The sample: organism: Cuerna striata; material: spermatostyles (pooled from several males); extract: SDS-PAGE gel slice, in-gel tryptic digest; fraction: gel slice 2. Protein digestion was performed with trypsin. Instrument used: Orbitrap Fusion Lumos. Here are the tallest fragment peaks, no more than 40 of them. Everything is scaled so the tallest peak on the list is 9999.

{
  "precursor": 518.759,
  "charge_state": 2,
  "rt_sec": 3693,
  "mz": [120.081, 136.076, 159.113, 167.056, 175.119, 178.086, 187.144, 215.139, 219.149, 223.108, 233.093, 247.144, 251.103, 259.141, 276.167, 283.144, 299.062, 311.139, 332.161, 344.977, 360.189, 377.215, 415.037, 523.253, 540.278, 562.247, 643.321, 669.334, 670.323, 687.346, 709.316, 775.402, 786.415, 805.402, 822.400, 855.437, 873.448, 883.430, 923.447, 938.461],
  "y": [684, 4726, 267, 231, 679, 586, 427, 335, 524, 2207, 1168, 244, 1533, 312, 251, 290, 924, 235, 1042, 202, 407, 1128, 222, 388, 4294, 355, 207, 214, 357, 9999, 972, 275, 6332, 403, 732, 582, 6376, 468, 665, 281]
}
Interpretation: YSVFYTTR
Estimated confidence: 99%
Modifications: none
Elemental formula: C49H69N11O14
Calculated monoisotopic mass: 1035.5025 Da
Intensity explained: 85%
Cleavages seen: 7 of 7
What each peak is: 120.08 (Imm-F), 136.08 (Imm-Y), 175.12 (y1), 219.15 (int. VF-CO), 223.11 (a2), 233.09 (b2-H2O), 247.14 (int. VF), 251.10 (b2), 259.14 (y2-NH3), 276.17 (y2), 283.14 (int. FY-CO), 311.14 (int. FY), 332.16 (b3-H2O), 360.19 (y3-NH3), 377.22 (y3), 523.25 (y4-NH3), 540.28 (y4), 669.33 (y5-H2O), 670.32 (y5-NH3), 687.35 (y5), 786.42 (y6), 855.44 (y7-H2O), 873.45 (y7)